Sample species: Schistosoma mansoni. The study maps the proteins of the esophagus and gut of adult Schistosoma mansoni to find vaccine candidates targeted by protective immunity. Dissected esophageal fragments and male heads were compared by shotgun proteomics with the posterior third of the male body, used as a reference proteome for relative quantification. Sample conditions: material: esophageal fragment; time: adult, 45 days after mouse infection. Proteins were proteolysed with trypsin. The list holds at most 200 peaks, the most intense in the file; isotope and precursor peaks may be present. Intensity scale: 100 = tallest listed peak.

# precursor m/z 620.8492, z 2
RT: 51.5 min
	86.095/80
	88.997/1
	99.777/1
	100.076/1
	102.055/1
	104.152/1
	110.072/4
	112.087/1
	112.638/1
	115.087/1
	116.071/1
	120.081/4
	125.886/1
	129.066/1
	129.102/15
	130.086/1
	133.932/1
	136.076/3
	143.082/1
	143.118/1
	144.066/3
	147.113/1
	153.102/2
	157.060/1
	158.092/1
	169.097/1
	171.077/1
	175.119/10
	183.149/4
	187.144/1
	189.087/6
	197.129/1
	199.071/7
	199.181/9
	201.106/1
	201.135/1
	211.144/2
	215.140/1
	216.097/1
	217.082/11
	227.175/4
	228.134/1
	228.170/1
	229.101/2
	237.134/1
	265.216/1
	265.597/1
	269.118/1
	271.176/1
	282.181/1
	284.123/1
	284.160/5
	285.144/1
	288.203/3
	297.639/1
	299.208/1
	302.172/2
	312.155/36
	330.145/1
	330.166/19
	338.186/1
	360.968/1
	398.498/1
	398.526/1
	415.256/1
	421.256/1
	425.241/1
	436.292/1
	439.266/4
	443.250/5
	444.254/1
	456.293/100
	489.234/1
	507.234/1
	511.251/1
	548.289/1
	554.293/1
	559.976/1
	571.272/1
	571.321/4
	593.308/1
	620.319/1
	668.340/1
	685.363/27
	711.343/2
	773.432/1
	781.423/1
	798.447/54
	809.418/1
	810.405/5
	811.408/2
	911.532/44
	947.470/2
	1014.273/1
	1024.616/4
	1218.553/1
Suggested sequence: DTIIINDPALR 99%
Mods: none
Monoisotopic mass: 1239.6823 Da
Bond coverage: 8 of 10
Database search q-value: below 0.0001
Taxon: Schistosoma mansoni
Observed mass: 1239.684 Da
Peak assignments: 456.293 is y4, 86.095 is L/I immonium, 798.447 is y7, 911.532 is y8, 312.155 is b3-H2O, 685.363 is y6, 330.166 is b3, 217.082 is b2, 175.119 is y1, 199.181 is int(II-CO), 199.071 is b2-H2O, 189.087 is a2, 443.250 is b4, 439.266 is y4-NH3, 227.175 is int(II), 1024.616 is y9, 571.321 is y5, 288.203 is y2, 302.172 is a3, 781.423 is y7-NH3, 282.181 is int(PAL), 668.340 is y6-NH3, 169.097 is int(PA), 112.087 is R-NH3 immonium, 187.144 is int(TI-CO), 271.176 is y2-NH3, 425.241 is b4-H2O, 158.092 is y1-NH3, 215.140 is int(TI), 554.293 is y5-NH3, 197.129 is int(TI-H2O), 228.134 is int(IN), 415.256 is a4, 284.123 is int(DPA), 444.254 is b4 iso1